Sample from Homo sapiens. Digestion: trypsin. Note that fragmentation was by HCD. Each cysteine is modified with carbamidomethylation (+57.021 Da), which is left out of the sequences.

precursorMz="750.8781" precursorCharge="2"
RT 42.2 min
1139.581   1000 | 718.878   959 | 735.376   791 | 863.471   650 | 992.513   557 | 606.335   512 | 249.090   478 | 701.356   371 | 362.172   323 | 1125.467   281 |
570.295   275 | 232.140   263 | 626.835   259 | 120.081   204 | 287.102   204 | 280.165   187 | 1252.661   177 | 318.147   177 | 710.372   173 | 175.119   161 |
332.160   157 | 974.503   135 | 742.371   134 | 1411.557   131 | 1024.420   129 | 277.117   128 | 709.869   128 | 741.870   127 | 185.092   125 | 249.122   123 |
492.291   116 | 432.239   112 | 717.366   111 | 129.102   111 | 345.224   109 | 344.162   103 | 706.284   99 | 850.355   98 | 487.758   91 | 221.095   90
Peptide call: M[+15.9949]TIFEKENFIGR
Chance of being right: 99%
PTMs: oxidation on M1
Formula: C67H105N17O20S
Calculated mass: 1499.7443 Da
Precursor mass error: -1.7 ppm
Backbone bonds with an ion: 10 of 11
Source protein: Beta-crystallin A3 (CRYBA1, P05813)
Position in protein: 126-137
Protein's organism: Homo sapiens
Neutral mass: 1499.742 Da
Order not shown by the fragments: M1-T2
Peaks accounted for: 175.119 is y1 +R, 232.140 is y2 +G, 345.224 is y3 +I, 492.291 is y4 +F, 606.335 is y5 +N, 735.376 is y6 +E, 863.471 is y7 +K, 432.239 is y7(2+), 992.513 is y8 +E, 1139.581 is y9 +F, 570.295 is y9(2+), 1252.661 is y10 +I, 626.835 is y10(2+), 249.090 is b2 +M[+15.9949]T, 362.172 is b3 +I, 717.366 is y6-H2O, 974.503 is y8-H2O, 487.758 is y8-H2O(2+), 185.092 is b2-CH4SO, 344.162 is b3-H2O, 221.095 is a2, 718.878 is precursor-CH4SO(2+), 741.870 is precursor-H2O(2+), 742.371 is precursor-NH3(2+), 249.122 is int(FE-CO), 277.117 is int(FE), 120.081 is F immonium